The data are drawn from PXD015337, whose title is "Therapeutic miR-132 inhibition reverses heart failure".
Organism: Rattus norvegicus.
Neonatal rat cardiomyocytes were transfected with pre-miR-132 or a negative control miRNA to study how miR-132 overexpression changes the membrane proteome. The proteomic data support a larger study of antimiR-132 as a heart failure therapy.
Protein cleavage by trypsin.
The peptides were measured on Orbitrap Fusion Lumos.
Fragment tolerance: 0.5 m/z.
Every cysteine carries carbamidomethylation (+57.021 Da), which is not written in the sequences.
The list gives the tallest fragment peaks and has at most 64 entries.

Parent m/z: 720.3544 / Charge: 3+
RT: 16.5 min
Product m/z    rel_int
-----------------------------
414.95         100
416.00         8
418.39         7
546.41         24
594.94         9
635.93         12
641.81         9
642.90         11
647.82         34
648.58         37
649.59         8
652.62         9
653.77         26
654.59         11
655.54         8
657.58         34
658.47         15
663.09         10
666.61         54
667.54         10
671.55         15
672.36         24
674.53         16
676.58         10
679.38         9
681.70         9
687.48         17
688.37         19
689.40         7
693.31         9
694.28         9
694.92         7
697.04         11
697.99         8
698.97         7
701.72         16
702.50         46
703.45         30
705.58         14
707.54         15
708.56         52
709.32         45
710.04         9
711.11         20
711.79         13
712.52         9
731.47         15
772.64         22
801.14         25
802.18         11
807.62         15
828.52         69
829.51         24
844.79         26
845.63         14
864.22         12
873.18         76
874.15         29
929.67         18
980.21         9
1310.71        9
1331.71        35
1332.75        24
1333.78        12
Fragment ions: 418.39 y(4), 546.41 y(6), 674.53 y(8), 731.47 y(9), 828.52 y(10), 414.95 y(10)^2, 679.38 y(16)^2, 772.64 y(18)^2, 801.14 y(19)^2, 844.79 y(20)^2, 873.18 y(21)^2, 929.67 y(22)^2, 980.21 y(23)^2, 1331.71 b(15), 666.61 b(15)^2, 807.62 b(19)^2, 657.58 b(15)-H2O^2, 829.51 y(10) 13C, 1332.75 b(15) 13C
Suggested sequence: LSTLGSGGERGGDGSPGGAGATAAR (prob. 99%)
Formula: C85H143N31O35; Precursor mass error: +2.4 ppm; Bonds covered: 12 of 24; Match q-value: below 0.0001; Measured neutral mass: 2158.041 Da; Residues whose order the peaks leave open: L1-S2, G8-E9, R10-S15, G18-A19, G20-A21, T22-R25